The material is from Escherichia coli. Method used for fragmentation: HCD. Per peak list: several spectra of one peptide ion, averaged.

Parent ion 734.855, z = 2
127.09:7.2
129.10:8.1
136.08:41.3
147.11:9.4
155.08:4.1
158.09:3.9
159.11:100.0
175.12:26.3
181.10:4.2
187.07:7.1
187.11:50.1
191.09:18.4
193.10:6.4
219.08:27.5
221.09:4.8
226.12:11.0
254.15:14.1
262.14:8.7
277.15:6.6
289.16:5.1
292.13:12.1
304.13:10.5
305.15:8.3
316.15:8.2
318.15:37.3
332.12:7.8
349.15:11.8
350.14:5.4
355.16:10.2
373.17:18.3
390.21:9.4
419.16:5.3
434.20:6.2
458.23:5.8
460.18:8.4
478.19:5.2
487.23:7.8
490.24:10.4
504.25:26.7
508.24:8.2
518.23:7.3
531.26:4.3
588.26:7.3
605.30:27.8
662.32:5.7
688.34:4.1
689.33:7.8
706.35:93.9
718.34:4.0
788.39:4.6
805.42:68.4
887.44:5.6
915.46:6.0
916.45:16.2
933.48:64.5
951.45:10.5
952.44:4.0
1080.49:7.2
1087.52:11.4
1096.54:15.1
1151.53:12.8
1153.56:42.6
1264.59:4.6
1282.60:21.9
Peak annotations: y_1 at 175.12 | y_2 at 289.16 | y_3 at 390.21 | y_4 at 504.25 | y_5 at 605.30 | y_6 at 706.35 | y_7 at 805.42 | y_8 at 933.48 | y_9 at 1096.54 | y_10 at 1153.56 | y_11 at 1282.60 | b_2 at 187.11 | b_3 at 316.15 | b_4 at 373.17 | y_1-NH3 at 158.09 | y_4-NH3 at 487.23 | y_6-H2O at 688.34 | y_6-NH3 at 689.33 | y_7-NH3 at 788.39 | y_8-H2O at 915.46 | y_8-NH3 at 916.45 | y_8-H2O^2+ at 458.23 | y_11-H2O at 1264.59 | b_4-H2O at 355.16 | b_5-H2O at 518.23 | a_2 at 159.11 | int EG at 187.07 | int GY-CO at 193.10 | int GY at 221.09 | int YQ at 292.13 | int EGY-H2O at 332.12 | int GYQ at 349.15 | int EGY at 350.14 | int EGYQ at 478.19 | imm. Y at 136.08
Proposed peptide: SVEGYQVTTNTNR
Certainty: 0.99
PTMs: none
Explained intensity: 73%
Bond coverage: 11 of 12
Order not shown by the fragments: S1-V2